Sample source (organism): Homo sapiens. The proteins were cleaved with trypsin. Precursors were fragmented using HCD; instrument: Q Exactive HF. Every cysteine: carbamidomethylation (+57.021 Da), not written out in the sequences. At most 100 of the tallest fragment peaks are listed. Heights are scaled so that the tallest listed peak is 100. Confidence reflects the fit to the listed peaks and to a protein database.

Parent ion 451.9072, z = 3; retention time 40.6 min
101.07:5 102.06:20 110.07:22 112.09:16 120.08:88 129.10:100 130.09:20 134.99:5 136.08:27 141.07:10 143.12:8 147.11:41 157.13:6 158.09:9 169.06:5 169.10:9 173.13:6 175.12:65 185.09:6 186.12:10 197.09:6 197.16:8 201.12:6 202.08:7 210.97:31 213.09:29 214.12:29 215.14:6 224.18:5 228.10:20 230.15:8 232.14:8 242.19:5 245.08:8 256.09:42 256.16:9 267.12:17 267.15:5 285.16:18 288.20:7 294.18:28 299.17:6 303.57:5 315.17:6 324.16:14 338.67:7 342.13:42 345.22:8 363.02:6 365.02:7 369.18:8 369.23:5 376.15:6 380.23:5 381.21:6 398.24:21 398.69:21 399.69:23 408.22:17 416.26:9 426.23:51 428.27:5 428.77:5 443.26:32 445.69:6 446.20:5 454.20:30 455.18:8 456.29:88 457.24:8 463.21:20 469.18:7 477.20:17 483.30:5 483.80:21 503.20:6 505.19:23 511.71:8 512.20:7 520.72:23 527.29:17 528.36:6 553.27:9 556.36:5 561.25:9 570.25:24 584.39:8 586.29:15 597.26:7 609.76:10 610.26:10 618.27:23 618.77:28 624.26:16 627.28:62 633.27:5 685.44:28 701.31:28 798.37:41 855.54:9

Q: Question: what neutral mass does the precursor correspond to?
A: By the relation M = (m/z − 1.00728) × 3, M is 1352.700 Da.

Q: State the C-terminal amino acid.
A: K, lysine.

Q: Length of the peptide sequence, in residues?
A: A total of 11 residues.

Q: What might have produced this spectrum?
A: KISNIPDEYFK (near certain, 99%)

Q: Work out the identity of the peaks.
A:
imm E 102.06
imm F 120.08
y1-H2O 129.10
y1-NH3 130.09
imm Y 136.08
y1 147.11
b2-H2O 224.18
b2 242.19
y2 294.18
int(ISN) 315.17
int(PDE) 342.13
y6²⁺ 399.69
b4-NH3 426.23
b4 443.26
y3 457.24
int(PDEY) 505.19
y4 586.29
y5 701.31
y6 798.37

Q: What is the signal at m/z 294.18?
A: The peak at m/z 294.18 is the ion y2, which here means the last 2 residues (FK), charge 1+.

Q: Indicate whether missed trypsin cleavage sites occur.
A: 1, namely after K1.